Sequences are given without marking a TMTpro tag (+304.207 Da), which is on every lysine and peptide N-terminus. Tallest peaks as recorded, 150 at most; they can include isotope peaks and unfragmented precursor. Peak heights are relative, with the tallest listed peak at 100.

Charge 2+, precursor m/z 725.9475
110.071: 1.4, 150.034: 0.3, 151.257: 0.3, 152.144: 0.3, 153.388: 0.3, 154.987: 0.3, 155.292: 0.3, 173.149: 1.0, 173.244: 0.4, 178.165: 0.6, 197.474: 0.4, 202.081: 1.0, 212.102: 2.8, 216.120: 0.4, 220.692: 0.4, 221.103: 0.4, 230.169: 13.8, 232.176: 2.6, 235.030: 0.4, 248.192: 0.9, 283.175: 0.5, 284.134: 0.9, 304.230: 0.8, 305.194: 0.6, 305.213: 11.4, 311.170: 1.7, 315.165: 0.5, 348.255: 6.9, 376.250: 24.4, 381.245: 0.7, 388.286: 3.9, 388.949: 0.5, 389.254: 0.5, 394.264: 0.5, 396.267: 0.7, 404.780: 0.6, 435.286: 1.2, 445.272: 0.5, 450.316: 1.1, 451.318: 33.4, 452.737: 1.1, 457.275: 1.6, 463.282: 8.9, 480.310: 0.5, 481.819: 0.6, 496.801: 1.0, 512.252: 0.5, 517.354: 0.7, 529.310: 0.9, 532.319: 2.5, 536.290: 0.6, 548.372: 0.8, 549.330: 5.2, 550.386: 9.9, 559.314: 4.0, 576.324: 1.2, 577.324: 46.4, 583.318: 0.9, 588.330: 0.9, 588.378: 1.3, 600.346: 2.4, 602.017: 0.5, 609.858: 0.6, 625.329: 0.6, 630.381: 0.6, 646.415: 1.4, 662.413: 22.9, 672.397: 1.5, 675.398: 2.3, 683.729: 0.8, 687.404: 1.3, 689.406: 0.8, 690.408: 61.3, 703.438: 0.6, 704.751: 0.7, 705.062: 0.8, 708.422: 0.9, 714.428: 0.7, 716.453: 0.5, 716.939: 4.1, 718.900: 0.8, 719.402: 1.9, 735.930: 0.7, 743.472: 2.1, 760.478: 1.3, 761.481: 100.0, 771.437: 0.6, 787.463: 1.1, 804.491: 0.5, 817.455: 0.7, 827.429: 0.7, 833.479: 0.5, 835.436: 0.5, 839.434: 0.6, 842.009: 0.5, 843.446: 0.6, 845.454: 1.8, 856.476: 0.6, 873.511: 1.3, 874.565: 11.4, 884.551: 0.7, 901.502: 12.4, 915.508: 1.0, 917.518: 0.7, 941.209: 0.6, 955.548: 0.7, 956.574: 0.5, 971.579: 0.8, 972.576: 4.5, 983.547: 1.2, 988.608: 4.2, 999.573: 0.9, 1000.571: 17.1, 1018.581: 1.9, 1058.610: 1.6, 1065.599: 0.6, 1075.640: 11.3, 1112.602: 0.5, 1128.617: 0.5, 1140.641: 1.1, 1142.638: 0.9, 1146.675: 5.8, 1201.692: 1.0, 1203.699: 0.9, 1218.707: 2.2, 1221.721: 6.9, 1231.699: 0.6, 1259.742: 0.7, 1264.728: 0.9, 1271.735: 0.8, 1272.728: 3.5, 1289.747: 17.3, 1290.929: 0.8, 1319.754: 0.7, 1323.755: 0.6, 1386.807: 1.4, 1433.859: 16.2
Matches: {"ASNLPNVK": "secure"}
Modifications: only the fixed ones
Molecular formula: C52[13C]14H113N13[15N]4O18
Calculated mass: 1449.8801 Da
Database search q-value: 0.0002
Marked peaks:
761.481	y4
690.408	b4
577.324	b3
451.318	y1
376.250	b1
662.413	a4
1000.571	b7
901.502	b6
874.565	y5
305.213	cleaved tag
1075.640	y7
550.386	y2
463.282	b2
348.255	a1
549.330	a3
972.576	a7
988.608	y6
716.939	precursor-18^2+
559.314	b3-18
212.102	internal PN
743.472	y4-18
311.170	internal PNV
1058.610	y7-17
672.397	b4-18
646.415	y3-18
873.511	a6
435.286	a2
983.547	b7-17
787.463	b5
202.081	internal SN
971.579	y6-17
381.245	y4^2+
445.272	b2-18
315.165	internal SNL

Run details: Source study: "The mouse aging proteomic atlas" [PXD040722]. organism=Mus musculus. The protein sample was treated with trypsin for digestion. Source instrument: Orbitrap Fusion Lumos.